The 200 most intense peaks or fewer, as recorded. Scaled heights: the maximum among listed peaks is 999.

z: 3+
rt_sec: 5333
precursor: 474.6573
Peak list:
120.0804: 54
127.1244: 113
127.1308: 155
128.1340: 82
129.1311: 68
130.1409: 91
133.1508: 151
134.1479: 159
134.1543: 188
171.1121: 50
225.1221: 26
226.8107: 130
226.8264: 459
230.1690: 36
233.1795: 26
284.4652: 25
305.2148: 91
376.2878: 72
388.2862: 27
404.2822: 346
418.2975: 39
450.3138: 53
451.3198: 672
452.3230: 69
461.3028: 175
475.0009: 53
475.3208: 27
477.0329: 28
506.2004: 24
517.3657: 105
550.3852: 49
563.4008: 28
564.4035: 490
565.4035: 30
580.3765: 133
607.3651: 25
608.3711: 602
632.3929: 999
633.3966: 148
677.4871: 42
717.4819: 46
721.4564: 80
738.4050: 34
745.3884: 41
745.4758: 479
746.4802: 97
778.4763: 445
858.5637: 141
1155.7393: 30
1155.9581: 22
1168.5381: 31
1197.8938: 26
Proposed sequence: [TMTpro]-VIDLLIK[TMTpro]
Reliability: moderate, 80%
Also possible: [TMTpro]-VLDIIIK[TMTpro] [very weak, 20%]
Neutral mass: 1420.950 Da
Interpreted peaks (first sequence): 127.1244 = reporter ion, 127.1308 = reporter ion, 128.1340 = reporter ion, 129.1311 = reporter ion, 130.1409 = reporter ion, 133.1508 = reporter ion, 134.1479 = reporter ion, 134.1543 = reporter ion, 305.2148 = tag ion, 376.2878 = a(1), 404.2822 = b(1), 451.3198 = y(1), 452.3230 = y(1) isotope, 517.3657 = b(2), 564.4035 = y(2), 565.4035 = y(2) isotope, 632.3929 = b(3), 633.3966 = b(3) isotope, 677.4871 = y(3), 717.4819 = a(4), 745.4758 = b(4), 746.4802 = b(4) isotope, 858.5637 = b(5)

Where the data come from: The protease used was trypsin. Spectrometer: Orbitrap Fusion Lumos.